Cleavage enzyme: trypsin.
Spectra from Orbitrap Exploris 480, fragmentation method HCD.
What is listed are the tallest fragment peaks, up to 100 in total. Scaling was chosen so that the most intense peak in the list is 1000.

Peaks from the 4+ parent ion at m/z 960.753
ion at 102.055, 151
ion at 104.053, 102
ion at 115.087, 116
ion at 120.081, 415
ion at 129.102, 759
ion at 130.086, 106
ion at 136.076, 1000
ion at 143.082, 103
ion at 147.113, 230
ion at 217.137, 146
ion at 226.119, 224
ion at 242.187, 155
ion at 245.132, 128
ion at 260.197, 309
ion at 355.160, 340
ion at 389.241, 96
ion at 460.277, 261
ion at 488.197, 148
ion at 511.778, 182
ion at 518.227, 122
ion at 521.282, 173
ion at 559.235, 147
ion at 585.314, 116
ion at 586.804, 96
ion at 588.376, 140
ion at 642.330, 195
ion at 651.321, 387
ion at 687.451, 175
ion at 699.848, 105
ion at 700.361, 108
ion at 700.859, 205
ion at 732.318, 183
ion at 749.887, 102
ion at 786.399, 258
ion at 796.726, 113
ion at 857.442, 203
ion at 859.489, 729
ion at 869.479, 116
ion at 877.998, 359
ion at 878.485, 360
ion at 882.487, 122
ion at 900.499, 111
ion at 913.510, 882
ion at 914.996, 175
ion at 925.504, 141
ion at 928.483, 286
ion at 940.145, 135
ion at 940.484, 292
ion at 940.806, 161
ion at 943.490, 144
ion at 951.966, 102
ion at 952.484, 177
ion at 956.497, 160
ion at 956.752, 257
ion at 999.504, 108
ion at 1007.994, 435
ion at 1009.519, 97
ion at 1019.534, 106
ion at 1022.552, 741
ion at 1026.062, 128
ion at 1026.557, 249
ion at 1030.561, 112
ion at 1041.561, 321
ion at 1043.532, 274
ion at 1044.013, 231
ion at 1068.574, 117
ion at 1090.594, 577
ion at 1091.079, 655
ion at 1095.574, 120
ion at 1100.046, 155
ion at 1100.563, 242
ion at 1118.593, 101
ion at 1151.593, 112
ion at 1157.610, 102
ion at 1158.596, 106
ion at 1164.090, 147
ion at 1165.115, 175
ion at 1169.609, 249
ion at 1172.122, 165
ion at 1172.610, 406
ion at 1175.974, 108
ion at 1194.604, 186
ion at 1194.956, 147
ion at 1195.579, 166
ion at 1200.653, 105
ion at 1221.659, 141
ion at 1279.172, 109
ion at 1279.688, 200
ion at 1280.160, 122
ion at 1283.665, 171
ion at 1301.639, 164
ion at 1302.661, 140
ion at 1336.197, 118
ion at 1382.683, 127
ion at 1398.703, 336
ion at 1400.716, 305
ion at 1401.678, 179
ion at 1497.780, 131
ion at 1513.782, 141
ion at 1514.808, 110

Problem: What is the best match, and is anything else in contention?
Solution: AATDEAKVAALMEVLKLAPQEYVDNFYGDVKAEIK
Conf.: 0.99
Lower-ranked matches: none

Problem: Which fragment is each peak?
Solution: 136.076 [imm(Y)], 913.510 [b18^2], 129.102 [y1-H2O], 1022.552 [y9], 859.489 [y8], 1090.594 [b21^2], 1007.994 [y17^2], 120.081 [imm(F)], 1172.610 [b12], 651.321 [b13^2], 877.998 [b17^2], 355.160 [internal PQE], 1398.703 [y12], 1041.561 [b11], 260.197 [y2], 1400.716 [b14], 940.484 [b26^3 isotope], 928.483 [b10], 460.277 [y4], 786.399 [b8], 956.752 [p-NH3^4 isotope], 1026.557 [b20^2 isotope], 1169.609 [y10], 147.113 [y1], 226.119 [b3-H2O], 700.859 [b14^2], 857.442 [b9], 642.330 [y11^2], 732.318 [internal PQEYVD], 511.778 [y9^2], 687.451 [y6], 521.282 [b11^2], 1283.665 [y11], 1172.122 [b22^2], 1301.639 [b13], 956.497 [p-NH3^4], 242.187 [y2-H2O], 1100.046 [y19^2], 102.055 [imm(E)], 488.197 [b5], 1164.090 [y20^2], 559.235 [b6], 217.137 [internal LM-CO], 1513.782 [b15], 1221.659 [b23^2], 588.376 [y5], 940.145 [b26^3], 1497.780 [y13], 245.132 [internal LM], 1026.062 [b20^2], 1382.683 [b14-H2O], 518.227 [internal PQEY], 1336.197 [b25^2], 115.087 [a2], 585.314 [y10^2], 869.479 [b17-NH3^2], 1151.593 [y10-H2O], 1279.172 [b24^2], 130.086 [y1-NH3], 699.848 [y12^2], 143.082 [b2], 104.053 [imm(M)], 389.241 [y3], 586.804 [b12^2]

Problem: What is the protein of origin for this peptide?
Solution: Thioredoxin domain (Amuc_0147, B2ULU7), residues 157 to 191.

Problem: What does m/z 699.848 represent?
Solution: That's y12^2 at m/z 699.848, in other words the last 12 residues (DNFYGDVKAEIK), charge 2+.